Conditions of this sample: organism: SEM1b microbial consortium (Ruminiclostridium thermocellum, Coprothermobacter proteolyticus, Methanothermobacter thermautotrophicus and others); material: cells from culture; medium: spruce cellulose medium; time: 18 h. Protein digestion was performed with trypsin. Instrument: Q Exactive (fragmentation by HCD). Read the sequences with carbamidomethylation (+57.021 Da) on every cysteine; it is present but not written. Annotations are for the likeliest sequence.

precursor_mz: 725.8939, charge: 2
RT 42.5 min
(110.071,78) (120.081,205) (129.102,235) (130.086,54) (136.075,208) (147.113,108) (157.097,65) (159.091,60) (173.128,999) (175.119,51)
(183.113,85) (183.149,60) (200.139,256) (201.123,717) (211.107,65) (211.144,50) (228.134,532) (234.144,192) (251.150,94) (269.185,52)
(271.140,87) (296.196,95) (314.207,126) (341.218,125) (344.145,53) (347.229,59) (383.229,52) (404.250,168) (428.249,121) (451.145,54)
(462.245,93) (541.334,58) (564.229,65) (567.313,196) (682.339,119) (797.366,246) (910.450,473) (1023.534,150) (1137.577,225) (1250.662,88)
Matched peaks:
ion	m/z
y1-H2O	129.102
y1-NH3	130.086
imm(Y)	136.075
y1	147.113
a2	173.128
b2-H2O	183.113
IN-CO internal	200.139
b2	201.123
IN internal	228.134
y2	234.144
b3-H2O	296.196
b3	314.207
IIN internal	341.218
LDD internal	344.145
y3	347.229
y4	404.250
b4	428.249
DDYG internal	451.145
b5	541.334
y5	567.313
y6	682.339
y7	797.366
y8	910.450
y9	1023.534
y10	1137.577
y11	1250.662
Match: SIINILDDYGLSK
Reliability: confident
Next best: none in contention
Modifications: none; Mass error: +1.2 ppm; Share of listed intensity explained: 84%; Protein: ATP phosphoribosyltransferase regulatory subunit (hisZ, A3DJE9); Residues: 248-260; Measured neutral mass: 1449.773 Da; Residues whose order the peaks leave open: S1-I2